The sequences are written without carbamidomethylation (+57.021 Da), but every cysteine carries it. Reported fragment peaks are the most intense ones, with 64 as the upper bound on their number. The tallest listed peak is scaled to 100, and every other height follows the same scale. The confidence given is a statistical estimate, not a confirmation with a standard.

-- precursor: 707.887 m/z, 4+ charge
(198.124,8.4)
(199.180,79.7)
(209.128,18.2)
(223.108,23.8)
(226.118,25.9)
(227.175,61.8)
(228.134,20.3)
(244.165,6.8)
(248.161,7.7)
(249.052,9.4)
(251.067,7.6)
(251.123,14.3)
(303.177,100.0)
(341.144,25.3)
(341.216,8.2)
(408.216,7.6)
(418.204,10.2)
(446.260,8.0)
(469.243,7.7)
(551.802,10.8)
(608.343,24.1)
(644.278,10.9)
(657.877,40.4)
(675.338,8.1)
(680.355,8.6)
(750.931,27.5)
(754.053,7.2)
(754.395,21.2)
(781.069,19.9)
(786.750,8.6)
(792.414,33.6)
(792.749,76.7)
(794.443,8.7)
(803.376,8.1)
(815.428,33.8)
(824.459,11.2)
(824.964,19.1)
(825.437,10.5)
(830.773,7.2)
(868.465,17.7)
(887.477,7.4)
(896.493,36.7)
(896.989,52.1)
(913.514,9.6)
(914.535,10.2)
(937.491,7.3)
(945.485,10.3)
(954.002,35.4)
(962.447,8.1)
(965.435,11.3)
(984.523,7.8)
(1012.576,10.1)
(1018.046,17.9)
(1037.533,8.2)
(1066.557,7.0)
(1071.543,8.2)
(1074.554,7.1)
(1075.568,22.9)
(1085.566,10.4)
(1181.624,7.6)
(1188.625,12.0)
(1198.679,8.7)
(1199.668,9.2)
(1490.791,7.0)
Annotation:
* 303.177 = y3 +AGR
* 418.204 = y4 +D
* 675.338 = y6 +KE
* 551.802 = y10++
* 608.343 = y11++ +I
* 657.877 = y12++ +V
* 750.931 = y14++ +SV
* 824.459 = y15++ +F
* 896.493 = y17++ +GS
* 954.002 = y18++ +D
* 1018.046 = y19++ +K
* 1075.568 = y20++ +D
* 792.414 = y22+++ +PQ
* 227.175 = b2 +IL
* 794.443 = b7
* 1181.624 = b11
* 984.523 = y9-NH3
* 1085.566 = y10-NH3
* 887.477 = y17-H2O++
* 945.485 = y18-NH3++
* 1066.557 = y20-H2O++
* 199.180 = a2
* 198.124 = int(PQ-CO)
* 226.118 = int(PQ)
* 228.134 = int(LN)
* 341.144 = int(PQD)
* 341.216 = int(LLN)
* 469.243 = int(PQDK)
* 792.749 = y22+++ 13C
* 824.964 = y15++ 13C
* 896.989 = y17++ 13C
Leading candidate: ILLNPQDKDGSFSVVITGLRKEDAGR
Confidence: 99%
Not ruled out: none close
Formula: C123H206N36O40 | Calculated mass: 2827.5192 Da | Matched intensity: 69% | From protein: Polymeric immunoglobulin receptor (PIGR, P01833) | Location: 297-322 | Taxon: Homo sapiens | Precursor neutral mass: 2827.519 Da | Residues whose order the peaks leave open: L3-N4, P5-Q6, G10-S11, S13-V14, T17-R20, K21-E22, A24-R26

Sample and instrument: Organism of origin: Homo sapiens. Recorded for this sample: material: colon mucosa biopsy; clinical group: rheumatoid arthritis, gastrointestinal healthy; method: label-free LC-MS/MS, Q Exactive Plus, positive DDA. The protein sample was treated with trypsin for digestion. For these spectra the fragmentation method was HCD.